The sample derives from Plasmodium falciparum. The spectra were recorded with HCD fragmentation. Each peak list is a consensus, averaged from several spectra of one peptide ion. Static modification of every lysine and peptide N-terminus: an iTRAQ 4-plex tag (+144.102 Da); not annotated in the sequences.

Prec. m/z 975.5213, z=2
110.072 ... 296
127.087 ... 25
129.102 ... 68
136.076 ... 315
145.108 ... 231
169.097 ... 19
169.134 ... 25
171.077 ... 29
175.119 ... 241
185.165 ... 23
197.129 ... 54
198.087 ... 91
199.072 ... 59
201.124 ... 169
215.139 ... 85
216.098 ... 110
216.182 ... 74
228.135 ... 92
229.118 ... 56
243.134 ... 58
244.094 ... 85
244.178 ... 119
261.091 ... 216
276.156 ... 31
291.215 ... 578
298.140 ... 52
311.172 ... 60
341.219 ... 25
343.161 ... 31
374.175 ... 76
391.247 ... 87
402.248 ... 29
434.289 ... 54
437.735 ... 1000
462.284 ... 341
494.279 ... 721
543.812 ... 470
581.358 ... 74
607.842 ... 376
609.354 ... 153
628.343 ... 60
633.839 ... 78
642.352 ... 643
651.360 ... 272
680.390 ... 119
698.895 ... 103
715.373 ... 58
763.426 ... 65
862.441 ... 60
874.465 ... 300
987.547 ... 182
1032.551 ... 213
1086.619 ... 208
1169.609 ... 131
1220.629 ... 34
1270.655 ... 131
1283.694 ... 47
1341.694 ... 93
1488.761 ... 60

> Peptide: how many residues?
Its length is 17 residues.

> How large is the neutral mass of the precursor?
Mass (neutral) 1949.028 Da, computed as (m/z − 1.00728) × 2.

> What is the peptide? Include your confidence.
1. VFAFATHGLFSGPAIDR, secure, 99%

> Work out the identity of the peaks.
mz,ion
462.284,b3
110.072,immonium H
175.119,y1
145.108,cleaved tag
1032.551,y10
609.354,b4
1169.609,y11
1270.655,y12
680.390,b5
244.178,b1
1341.694,y13
391.247,b2
216.182,a1
581.358,a4
763.426,b6-H2O
628.343,y6
1488.761,y14
862.441,y8
715.373,y7
434.289,a3

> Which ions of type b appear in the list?
b1, b2, b3, b4 and b5.